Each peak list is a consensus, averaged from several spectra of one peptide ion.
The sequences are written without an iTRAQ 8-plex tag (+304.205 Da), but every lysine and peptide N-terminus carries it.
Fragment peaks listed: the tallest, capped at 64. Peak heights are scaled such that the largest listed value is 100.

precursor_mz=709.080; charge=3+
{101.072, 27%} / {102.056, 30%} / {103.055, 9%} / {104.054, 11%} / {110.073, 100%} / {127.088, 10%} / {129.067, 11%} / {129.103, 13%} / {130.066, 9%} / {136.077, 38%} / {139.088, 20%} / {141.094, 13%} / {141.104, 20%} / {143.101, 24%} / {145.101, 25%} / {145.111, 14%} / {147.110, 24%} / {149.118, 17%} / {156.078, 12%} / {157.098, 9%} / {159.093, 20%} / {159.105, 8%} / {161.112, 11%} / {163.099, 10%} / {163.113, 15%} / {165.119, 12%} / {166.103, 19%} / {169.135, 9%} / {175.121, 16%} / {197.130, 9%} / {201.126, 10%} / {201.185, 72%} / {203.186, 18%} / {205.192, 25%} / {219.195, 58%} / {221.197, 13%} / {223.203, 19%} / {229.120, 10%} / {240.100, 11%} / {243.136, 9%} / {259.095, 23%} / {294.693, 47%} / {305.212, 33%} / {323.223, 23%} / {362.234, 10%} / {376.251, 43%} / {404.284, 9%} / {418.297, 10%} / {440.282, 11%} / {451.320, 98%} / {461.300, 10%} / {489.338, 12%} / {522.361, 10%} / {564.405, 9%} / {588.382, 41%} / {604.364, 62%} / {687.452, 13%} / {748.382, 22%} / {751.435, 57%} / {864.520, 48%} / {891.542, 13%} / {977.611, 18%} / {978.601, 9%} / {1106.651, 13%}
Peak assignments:
y1: 451.320
y2: 588.382
y2++: 294.693
y3: 687.452
y5: 891.542
b1: 376.251
b2: 489.338
b3: 604.364
b4: 751.435
b5: 864.520
b6: 977.611
b7: 1106.651
imm(Q): 101.072
imm(E): 102.056
imm(H): 110.073
tag ion: 305.212
b6 isotope: 978.601
Proposed sequence: ALDFLLEQGFVHK (prob. 99%)
Modified residues: only the fixed ones | Chemical formula: C86[13C]14H157N23[15N]2O25 | Explained intensity: 45% | From protein: Zinc uptake regulation protein (zur, P0AC51) | Protein positions: 66-78 | Species: Escherichia coli

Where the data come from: The biological material was derived from Escherichia coli. Fragmentation = HCD.